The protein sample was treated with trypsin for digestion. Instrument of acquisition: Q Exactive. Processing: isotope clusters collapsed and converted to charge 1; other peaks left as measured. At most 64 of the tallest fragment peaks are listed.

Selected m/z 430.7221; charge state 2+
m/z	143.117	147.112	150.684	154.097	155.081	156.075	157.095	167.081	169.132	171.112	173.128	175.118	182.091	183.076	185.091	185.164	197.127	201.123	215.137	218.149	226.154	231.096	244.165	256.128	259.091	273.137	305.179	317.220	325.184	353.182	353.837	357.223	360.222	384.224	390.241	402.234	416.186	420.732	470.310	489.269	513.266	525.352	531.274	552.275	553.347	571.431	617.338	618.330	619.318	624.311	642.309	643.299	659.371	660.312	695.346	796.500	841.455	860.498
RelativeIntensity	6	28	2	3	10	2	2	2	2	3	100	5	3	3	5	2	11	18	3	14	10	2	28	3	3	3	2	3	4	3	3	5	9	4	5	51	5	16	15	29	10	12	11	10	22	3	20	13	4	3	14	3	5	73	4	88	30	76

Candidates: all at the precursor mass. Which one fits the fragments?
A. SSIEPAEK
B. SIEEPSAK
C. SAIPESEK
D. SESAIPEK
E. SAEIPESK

B. Matched fragment ions of the b and y series: 1 for A, 8 for B, 1 for C, 1 for D and 1 for E.

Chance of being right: 0.99
Labelled peaks: 147.11: y1, 173.13: a2, 201.12: b2, 218.15: y2, 256.13: PSA internal, 305.18: y3, 384.22: y4-H2O, 402.23: y4, 513.27: y5-H2O, 531.27: y5, 642.31: y6-H2O, 643.30: b6, 660.31: y6